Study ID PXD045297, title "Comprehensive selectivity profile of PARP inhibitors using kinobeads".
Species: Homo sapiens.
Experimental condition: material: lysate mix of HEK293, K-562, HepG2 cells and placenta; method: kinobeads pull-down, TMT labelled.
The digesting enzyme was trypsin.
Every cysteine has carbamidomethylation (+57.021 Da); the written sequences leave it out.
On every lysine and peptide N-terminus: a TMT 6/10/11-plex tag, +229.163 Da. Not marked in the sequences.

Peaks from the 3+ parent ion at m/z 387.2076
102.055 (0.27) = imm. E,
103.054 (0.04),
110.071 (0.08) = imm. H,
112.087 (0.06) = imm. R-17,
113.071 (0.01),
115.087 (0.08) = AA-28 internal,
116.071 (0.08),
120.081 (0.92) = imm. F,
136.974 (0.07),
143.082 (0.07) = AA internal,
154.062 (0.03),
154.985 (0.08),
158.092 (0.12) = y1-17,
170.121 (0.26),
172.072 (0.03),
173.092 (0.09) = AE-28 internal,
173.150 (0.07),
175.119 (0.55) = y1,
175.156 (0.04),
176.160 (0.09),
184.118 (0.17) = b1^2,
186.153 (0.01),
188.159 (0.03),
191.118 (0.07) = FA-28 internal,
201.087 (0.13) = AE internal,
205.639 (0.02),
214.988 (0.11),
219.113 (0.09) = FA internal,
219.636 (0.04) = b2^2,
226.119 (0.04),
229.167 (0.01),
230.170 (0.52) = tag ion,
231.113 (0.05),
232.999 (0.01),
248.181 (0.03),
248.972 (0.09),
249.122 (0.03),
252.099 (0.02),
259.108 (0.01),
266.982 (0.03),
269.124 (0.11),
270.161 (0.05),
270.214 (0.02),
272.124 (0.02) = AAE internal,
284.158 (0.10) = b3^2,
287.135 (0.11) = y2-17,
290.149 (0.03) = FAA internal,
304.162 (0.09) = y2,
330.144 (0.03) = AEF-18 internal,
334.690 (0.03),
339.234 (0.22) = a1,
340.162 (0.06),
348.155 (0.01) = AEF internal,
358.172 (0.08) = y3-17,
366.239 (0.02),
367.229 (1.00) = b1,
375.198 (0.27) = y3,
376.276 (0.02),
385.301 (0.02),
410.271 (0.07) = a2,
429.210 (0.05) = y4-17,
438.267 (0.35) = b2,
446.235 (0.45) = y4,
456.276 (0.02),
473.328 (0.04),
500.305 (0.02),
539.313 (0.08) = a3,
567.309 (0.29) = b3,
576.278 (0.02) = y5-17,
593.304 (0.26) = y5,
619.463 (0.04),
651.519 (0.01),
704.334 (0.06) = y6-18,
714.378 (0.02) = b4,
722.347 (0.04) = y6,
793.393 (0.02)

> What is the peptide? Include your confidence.
#1 HAEFAAER, probability 99%

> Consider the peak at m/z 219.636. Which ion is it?
That's b2^2 at m/z 219.636, in other words the first 2 residues (HA), charge 2+.

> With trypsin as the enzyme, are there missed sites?
Missed sites: 0.